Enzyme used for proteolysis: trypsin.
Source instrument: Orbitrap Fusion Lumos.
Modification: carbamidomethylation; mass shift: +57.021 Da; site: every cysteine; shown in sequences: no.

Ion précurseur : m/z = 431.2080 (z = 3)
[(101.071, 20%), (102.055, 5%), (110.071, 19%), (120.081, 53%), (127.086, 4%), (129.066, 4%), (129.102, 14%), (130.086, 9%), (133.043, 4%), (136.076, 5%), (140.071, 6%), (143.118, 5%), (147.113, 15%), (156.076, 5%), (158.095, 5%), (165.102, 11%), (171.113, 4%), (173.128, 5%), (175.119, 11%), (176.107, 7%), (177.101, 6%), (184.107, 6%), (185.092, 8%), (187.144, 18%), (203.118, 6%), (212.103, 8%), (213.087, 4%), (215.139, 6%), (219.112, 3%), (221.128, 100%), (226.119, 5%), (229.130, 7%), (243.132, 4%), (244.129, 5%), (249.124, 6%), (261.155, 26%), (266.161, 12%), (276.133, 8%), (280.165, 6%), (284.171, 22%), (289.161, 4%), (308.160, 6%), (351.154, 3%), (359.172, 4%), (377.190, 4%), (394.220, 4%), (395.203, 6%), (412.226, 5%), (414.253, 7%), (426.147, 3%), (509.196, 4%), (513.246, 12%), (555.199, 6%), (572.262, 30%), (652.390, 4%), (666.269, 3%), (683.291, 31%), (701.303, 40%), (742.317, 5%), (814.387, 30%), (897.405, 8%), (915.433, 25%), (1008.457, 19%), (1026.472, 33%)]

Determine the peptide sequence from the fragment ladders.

The precursor ion at m/z 431.2080 carries charge 3+, so its neutral mass is 1290.602 Da.

y series, read from the C-terminus, beginning at water plus a proton (19.018):
y1 147.113: +128.095 = K
y2 284.171: +137.058 = H
y3 412.226: +128.055 = Q
y4 572.262: +160.036 = C(+57.02)
y5 701.303: +129.041 = E
y6 814.387: +113.084 = L/I
y7 915.433: +101.046 = T
Subtracting the last y ion from MH+: 376.18 = a gap, not read here

Beginning at a proton (1.007), read the b ions from the N-terminus:
b2 249.124: +248.117 = possibly F + T
b(n) 1008.457: +759.333 = a gap, not read here
The last b ion falls 265.14 short of MH+ minus water, which corresponds to possibly H + K

Given the precursor mass, the b ion at 249.124 and the y ion at 915.433 break bonds that are 128.06 apart: Q

From these steps alone: (248.117 Da)QTLECQHK. Read L as L or I.

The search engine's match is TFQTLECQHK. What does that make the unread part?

Gap 248.117 -> TF (248.116)
Calculated mass 1290.603 Da; observed 1290.602 Da.

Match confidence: almost certain
Interpreted peaks:
101.07 → imm Q
102.06 → imm E
110.07 → imm H
120.08 → imm F
129.10 → y1-18
130.09 → y1-17
133.04 → imm C(cam)
147.11 → y1
187.14 → int TL-28
215.14 → int TL
221.13 → a2
243.13 → int LE
249.12 → b2
266.16 → y2-18
276.13 → int FQ
284.17 → y2
351.15 → y5^2+
359.17 → b3-18
394.22 → y3-18
395.20 → y3-17
412.23 → y3
513.25 → y8-18^2+
555.20 → int ECQH
572.26 → y4
683.29 → y5-18
701.30 → y5
814.39 → y6
915.43 → y7
1008.46 → b8
1026.47 → y8-17